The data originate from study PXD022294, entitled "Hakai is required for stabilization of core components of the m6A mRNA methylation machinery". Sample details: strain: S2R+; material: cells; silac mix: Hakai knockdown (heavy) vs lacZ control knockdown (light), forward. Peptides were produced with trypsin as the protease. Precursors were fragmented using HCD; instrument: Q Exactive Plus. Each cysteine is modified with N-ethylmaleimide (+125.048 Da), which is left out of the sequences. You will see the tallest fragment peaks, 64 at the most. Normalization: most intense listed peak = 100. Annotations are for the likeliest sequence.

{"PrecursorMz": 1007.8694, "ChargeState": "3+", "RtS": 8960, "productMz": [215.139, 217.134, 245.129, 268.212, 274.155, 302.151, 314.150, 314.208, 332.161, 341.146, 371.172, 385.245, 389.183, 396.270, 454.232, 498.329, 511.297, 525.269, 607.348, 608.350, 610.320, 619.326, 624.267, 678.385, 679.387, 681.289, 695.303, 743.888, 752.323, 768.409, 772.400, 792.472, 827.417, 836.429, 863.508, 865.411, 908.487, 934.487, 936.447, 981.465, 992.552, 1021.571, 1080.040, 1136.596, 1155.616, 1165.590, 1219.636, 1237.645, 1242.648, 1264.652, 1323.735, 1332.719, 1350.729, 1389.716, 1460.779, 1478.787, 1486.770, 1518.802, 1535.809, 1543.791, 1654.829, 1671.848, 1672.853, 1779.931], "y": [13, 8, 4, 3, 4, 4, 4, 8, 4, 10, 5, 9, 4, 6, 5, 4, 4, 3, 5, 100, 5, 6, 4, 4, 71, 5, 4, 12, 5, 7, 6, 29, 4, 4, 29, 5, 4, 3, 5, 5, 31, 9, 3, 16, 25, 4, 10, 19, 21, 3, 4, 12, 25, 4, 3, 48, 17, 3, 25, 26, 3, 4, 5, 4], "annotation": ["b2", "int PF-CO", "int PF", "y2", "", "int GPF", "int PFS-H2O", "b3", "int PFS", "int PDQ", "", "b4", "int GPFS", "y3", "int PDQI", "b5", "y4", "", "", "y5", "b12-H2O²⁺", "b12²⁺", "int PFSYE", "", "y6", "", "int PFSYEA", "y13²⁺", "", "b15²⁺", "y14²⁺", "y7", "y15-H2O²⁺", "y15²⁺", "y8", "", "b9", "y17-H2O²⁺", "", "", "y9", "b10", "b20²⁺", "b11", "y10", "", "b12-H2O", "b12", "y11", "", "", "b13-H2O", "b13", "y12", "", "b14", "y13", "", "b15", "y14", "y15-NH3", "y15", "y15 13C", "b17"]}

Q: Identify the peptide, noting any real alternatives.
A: TLVAIGTHDLDTLQGPFSYEALAPDQIK[Label:13C(6)15N(2)] (confidence 90%)